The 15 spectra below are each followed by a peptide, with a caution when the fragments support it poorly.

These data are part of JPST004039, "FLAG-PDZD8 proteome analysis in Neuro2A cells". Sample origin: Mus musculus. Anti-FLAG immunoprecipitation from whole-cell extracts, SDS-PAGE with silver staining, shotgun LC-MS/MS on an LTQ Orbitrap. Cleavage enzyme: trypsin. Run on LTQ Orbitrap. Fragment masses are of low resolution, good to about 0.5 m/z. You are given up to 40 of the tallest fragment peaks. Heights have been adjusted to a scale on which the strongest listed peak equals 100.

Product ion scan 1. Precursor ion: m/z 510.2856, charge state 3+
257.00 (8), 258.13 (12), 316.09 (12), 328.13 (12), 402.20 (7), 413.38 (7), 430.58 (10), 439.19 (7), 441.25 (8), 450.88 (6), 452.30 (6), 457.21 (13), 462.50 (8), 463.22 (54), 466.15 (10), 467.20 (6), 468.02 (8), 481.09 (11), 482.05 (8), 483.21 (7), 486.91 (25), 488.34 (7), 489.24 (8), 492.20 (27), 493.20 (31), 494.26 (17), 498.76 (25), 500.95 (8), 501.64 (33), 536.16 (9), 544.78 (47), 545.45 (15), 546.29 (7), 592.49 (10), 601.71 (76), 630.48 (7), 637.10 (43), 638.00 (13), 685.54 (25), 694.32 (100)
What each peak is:
mz,ion
257.00,b3
328.13,b4
402.20,y3
430.58,y7(2+)
441.25,b5
463.22,y12(3+)
486.91,y13(3+)
498.76,b10-H2O(2+)
544.78,y9(2+)
592.49,y10-H2O(2+)
601.71,y10(2+)
630.48,y5
637.10,y11(2+)
694.32,y12(2+)
Rank 1: AANAITKNN[Deamidated]DLVRK
Chance of being right: 0.65
Other contenders: AANAITKN[Deamidated]NDLVRK 0.30

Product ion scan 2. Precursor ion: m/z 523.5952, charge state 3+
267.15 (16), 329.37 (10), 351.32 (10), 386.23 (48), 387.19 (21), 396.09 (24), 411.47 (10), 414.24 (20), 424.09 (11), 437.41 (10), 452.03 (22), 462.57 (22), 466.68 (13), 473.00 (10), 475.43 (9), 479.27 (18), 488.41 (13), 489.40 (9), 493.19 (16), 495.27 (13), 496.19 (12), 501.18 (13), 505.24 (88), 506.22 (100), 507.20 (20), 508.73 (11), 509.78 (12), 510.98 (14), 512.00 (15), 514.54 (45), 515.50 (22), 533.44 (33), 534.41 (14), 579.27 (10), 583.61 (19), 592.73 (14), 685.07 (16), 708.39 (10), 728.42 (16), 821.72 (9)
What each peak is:
mz,ion
329.37,b3
386.23,y4
462.57,b7(2+)
533.44,y5
534.41,y5 iso1
685.07,y11(2+)
728.42,y12(2+)
Rank 1: LSKPC[Propionamide]C[Carbamidomethyl]YIFPGGR
Chance of being right: 0.55

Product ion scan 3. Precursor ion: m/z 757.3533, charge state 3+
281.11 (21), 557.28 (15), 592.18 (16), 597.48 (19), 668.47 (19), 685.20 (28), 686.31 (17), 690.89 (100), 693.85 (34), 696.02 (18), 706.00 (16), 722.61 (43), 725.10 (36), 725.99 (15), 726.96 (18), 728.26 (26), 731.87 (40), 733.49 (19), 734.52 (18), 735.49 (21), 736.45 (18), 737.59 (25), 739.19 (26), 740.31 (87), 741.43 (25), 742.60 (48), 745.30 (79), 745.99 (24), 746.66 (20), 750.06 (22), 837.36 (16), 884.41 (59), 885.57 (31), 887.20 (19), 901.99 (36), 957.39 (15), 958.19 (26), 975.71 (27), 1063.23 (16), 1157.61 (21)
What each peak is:
mz,ion
557.28,b11(2+)
597.48,y4 or b6-NH3
690.89,y19(3+)
693.85,b14(2+)
725.10,y13(2+)
737.59,b15(2+)
837.36,b17(2+)
884.41,y7
885.57,y7 iso1
901.99,b18(2+)
957.39,y17(2+)
975.71,b19(2+)
1157.61,y10
Rank 1: AEGVKEHAGPHSSVSAEEFC[Propionamide]K
Chance of being right: 0.75

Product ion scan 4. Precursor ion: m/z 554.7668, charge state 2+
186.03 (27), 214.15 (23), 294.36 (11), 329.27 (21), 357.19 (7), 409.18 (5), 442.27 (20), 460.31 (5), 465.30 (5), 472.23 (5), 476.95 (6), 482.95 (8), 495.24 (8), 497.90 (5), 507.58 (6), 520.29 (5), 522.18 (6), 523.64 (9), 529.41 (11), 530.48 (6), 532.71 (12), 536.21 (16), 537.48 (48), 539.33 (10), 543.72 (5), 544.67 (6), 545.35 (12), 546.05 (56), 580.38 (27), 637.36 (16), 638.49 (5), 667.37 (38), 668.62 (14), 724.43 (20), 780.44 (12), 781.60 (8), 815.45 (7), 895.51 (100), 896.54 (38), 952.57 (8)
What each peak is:
mz,ion
214.15,b2
294.36,y2
329.27,b3
409.18,y3
442.27,b4
497.90,y9(2+)
529.41,b5
546.05,precursor-H2O(2+)
580.38,y5
667.37,y6
780.44,y7
815.45,b8
895.51,y8
896.54,y8 iso1
Rank 1: [Carbamidomethyl]-GVDLSGNDFK
Chance of being right: 0.85

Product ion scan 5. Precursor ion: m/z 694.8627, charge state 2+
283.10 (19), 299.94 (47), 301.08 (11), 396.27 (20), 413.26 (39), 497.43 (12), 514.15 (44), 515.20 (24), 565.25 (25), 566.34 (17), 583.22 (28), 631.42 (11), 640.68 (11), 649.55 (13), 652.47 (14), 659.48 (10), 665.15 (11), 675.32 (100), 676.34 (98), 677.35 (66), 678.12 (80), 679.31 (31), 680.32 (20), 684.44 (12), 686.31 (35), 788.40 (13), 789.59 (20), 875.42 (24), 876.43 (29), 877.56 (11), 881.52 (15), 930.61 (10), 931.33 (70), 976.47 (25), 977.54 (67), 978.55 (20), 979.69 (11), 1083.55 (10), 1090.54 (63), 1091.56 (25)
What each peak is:
mz,ion
283.10,b2-NH3
396.27,b3-NH3
413.26,b3
514.15,b4
583.22,b5-H2O
675.32,y6
788.40,y7
875.42,y8
976.47,y9
Rank 1: [Carbamidomethyl]-NQLTSLPSAIC[Carbamidomethyl]K
Chance of being right: 0.35

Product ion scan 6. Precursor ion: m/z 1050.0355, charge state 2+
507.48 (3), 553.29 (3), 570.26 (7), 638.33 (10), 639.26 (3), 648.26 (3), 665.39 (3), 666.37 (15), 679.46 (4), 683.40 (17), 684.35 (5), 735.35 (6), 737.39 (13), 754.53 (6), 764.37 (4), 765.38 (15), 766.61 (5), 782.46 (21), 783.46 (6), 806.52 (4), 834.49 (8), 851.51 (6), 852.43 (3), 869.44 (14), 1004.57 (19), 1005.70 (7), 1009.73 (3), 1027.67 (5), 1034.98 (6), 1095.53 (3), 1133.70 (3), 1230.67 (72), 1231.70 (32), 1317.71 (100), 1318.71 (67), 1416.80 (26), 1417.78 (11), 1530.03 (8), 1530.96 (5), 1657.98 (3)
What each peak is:
mz,ion
553.29,b5-NH3
570.26,b5
665.39,b6-H2O
666.37,b6-NH3
679.46,y5
683.40,b6
684.35,b6 iso1
754.53,a7
764.37,b7-H2O
765.38,b7-NH3
782.46,b7
783.46,b7 iso1
851.51,b8-H2O
869.44,b8
1004.57,y8
1005.70,y8 iso1
1095.53,b10
1133.70,y9
1230.67,y10
1231.70,y10 iso1
1317.71,y11
1318.71,y11 iso1
1416.80,y12
1417.78,y12 iso1
1530.03,y13
1530.96,y13 iso1
1657.98,y14
Rank 1: [Carbamidomethyl]-GPTEQLVSPEPEVYEIVR
Chance of being right: 0.30

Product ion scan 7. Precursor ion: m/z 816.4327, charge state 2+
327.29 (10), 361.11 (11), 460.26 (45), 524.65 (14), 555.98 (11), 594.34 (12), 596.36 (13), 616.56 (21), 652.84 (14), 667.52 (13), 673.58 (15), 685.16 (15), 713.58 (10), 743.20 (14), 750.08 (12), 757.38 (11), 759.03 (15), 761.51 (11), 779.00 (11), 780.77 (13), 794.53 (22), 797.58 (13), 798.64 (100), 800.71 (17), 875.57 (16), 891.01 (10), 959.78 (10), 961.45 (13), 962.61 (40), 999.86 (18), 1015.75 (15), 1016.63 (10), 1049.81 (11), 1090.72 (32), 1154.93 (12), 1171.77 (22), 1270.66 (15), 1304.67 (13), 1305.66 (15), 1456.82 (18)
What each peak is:
mz,ion
327.29,b3
361.11,y2
460.26,y3
616.56,y5
673.58,y6
757.38,b7
759.03,y15(2+)
797.58,b8-NH3
961.45,y10
1015.75,b11
1016.63,b11 iso1
1090.72,y11
1171.77,b13
1270.66,b14
1304.67,y13
1456.82,b15
Rank 1: NLVTLESGGSGGVVWR picked at isotope +1
Chance of being right: 0.99

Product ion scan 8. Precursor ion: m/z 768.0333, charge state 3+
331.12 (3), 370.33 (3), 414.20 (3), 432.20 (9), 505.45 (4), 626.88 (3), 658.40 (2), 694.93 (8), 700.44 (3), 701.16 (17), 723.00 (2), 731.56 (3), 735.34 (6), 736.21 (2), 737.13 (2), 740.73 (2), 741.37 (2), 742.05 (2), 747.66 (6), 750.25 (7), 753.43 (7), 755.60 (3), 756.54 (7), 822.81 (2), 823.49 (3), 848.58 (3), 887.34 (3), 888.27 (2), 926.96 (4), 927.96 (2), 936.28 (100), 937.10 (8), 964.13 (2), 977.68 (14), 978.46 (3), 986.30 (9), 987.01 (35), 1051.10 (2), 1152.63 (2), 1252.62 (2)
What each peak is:
mz,ion
331.12,b3
414.20,b4-H2O
432.20,b4
626.88,y10(2+)
658.40,b6
694.93,y18-H2O(3+) or y18-NH3(3+)
701.16,y18(3+)
735.34,y6
736.21,y6 iso1
822.81,y14(2+)
848.58,y7
926.96,y16-H2O(2+)
936.28,y16(2+)
977.68,y17-H2O(2+) or y8
986.30,y17(2+)
1252.62,y10
Rank 1: TTKTPEDGGYTC[Propionamide]EITEKTTR
Chance of being right: 0.70

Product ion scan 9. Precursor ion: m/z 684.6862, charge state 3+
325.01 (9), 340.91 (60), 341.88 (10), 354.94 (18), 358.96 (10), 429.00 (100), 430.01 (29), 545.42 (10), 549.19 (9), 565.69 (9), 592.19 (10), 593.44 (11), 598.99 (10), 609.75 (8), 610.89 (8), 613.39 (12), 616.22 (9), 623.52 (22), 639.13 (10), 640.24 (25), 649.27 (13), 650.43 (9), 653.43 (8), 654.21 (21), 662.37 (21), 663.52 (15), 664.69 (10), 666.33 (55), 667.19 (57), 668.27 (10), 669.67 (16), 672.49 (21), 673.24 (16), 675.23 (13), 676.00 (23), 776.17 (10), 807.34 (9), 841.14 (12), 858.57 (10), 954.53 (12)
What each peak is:
mz,ion
549.19,y9(2+)
598.99,y10(2+)
623.52,b12(2+)
841.14,y15(2+)
954.53,b10
Rank 1: LGAELGKSVVYQETNGETR picked at isotope +1
Chance of being right: 0.30

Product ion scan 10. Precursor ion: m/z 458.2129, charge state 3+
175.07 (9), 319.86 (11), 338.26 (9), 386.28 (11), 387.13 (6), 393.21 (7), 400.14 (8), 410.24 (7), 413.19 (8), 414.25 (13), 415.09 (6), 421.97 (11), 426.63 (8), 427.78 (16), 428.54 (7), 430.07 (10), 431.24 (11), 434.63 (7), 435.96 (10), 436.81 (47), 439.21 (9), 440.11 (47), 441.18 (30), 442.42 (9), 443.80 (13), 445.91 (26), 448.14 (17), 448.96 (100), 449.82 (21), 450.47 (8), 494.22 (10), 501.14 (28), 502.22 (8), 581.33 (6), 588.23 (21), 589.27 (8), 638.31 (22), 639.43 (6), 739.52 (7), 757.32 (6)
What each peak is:
mz,ion
175.07,y1
319.86,y5(2+)
338.26,y2
386.28,b3
393.21,y6(2+)
427.78,y7-H2O(2+)
436.81,y7(2+)
494.22,y8(2+)
501.14,b4
502.22,b4 iso1
581.33,y4
588.23,b5
589.27,b5 iso1
638.31,y5
639.43,y5 iso1
Rank 1: [Carbamidomethyl]-RGDDSFGDKYR
Chance of being right: 0.70

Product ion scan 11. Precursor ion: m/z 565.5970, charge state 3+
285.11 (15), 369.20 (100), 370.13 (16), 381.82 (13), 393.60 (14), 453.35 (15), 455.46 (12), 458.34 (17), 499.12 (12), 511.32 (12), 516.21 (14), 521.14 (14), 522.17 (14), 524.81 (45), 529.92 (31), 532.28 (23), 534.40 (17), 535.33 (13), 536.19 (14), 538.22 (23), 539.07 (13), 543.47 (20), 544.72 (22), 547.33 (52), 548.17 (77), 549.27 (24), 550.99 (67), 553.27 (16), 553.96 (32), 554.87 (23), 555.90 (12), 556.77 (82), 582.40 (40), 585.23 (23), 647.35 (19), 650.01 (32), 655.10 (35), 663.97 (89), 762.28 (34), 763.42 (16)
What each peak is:
mz,ion
285.11,b2
369.20,y3
370.13,y3 iso1
381.82,y6(2+)
393.60,b7(2+)
455.46,y7(2+)
458.34,b8-H2O(2+)
499.12,y8(2+)
524.81,b9(2+)
532.28,y4
582.40,b10(2+)
647.35,y5
663.97,b11(2+)
762.28,y6
763.42,y6 iso1
Rank 1: [Carbamidomethyl]-ARPTTDSFDDYPPR
Chance of being right: 0.60

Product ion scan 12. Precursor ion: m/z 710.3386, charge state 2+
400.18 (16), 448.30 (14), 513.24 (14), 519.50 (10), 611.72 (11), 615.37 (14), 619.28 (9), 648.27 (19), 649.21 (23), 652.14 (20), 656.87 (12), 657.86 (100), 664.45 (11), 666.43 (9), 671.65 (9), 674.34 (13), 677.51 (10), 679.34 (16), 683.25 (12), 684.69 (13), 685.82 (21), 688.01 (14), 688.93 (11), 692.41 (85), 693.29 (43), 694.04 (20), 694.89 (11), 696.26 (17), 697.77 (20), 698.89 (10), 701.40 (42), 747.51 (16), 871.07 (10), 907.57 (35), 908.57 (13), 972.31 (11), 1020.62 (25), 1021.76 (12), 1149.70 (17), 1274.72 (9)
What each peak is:
mz,ion
400.18,b3
448.30,y3
513.24,b4
519.50,y4
648.27,y5
701.40,precursor-H2O(2+)
747.51,y6
907.57,y7
908.57,y7 iso1
1020.62,y8
1021.76,y8 iso1
1149.70,y9
Rank 1: [Carbamidomethyl]-VNELC[Carbamidomethyl]VEALC[Carbamidomethyl]R
Chance of being right: 0.70

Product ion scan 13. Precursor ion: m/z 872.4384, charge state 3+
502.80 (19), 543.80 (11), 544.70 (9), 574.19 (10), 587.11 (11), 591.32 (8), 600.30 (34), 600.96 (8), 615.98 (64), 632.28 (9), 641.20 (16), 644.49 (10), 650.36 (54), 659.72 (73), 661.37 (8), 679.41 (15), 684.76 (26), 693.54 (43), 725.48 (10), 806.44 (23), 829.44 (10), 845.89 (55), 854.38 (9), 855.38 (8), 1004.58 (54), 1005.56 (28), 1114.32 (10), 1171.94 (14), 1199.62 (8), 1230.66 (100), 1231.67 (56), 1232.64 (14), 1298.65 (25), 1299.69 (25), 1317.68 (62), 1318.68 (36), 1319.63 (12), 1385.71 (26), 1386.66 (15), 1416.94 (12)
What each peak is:
mz,ion
502.80,y8(2+)
543.80,b10(2+)
574.19,b5
591.32,b11-H2O(2+)
600.30,b11(2+)
615.98,y10(2+)
659.72,y11(2+)
661.37,y5-H2O
679.41,y5
693.54,b13(2+)
806.44,b15(2+)
829.44,b8 or y14(2+)
845.89,b16-H2O(2+)
1004.58,y8
1005.56,y8 iso1
1114.32,y20(2+)
1171.94,y21(2+) or b21(2+)
1199.62,b11
1230.66,y10
1231.67,y10 iso1
1298.65,b12
1299.69,y11-H2O
1317.68,y11
1318.68,y11 iso1
1385.71,b13
1386.66,b13 iso1
Rank 1: C[Propionamide]VDGKGPTEQLVSPEPEVYEIVR
Chance of being right: 0.70

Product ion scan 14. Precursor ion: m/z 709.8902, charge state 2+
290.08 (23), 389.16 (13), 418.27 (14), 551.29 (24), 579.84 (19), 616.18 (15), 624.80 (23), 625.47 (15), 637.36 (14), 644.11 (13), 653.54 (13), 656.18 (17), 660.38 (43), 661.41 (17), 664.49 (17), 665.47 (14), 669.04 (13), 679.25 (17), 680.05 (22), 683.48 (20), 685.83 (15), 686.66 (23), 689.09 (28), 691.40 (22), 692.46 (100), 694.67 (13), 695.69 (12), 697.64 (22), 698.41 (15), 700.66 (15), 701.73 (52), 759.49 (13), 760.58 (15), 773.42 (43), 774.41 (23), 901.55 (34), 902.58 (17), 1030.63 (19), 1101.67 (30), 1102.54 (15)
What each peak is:
mz,ion
389.16,b3
418.27,y3
551.29,y9(2+)
624.80,y10(2+)
660.38,y5
661.41,y5 iso1
701.73,precursor-NH3(2+)
759.49,b6
773.42,y6
774.41,y6 iso1
901.55,y7
902.58,y7 iso1
1030.63,y8
1101.67,y9
1102.54,y9 iso1
Rank 1: [Carbamidomethyl]-LFAEKINKNER
Chance of being right: 0.70

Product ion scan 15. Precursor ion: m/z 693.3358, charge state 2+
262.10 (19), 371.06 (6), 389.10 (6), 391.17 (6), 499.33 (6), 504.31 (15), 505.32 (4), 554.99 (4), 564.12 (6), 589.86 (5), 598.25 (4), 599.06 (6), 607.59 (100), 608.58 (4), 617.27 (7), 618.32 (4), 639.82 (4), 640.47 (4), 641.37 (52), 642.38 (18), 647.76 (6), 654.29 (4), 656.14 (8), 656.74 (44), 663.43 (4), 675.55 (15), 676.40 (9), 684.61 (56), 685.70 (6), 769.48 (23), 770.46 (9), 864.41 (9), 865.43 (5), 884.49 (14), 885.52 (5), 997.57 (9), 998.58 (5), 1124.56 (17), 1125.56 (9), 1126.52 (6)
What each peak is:
mz,ion
262.10,y2
371.06,b3-H2O
389.10,b3
391.17,y3
499.33,y8(2+)
504.31,y4
505.32,y4 iso1
607.59,y10(2+)
617.27,b5
641.37,y5
642.38,y5 iso1
684.61,precursor-H2O(2+)
769.48,y6
770.46,y6 iso1
864.41,b7-H2O
884.49,y7
885.52,y7 iso1
997.57,y8
998.58,y8 iso1
1124.56,b9
1125.56,b9 iso1
Rank 1: [Carbamidomethyl]-DSELDKHLESR
Chance of being right: 0.90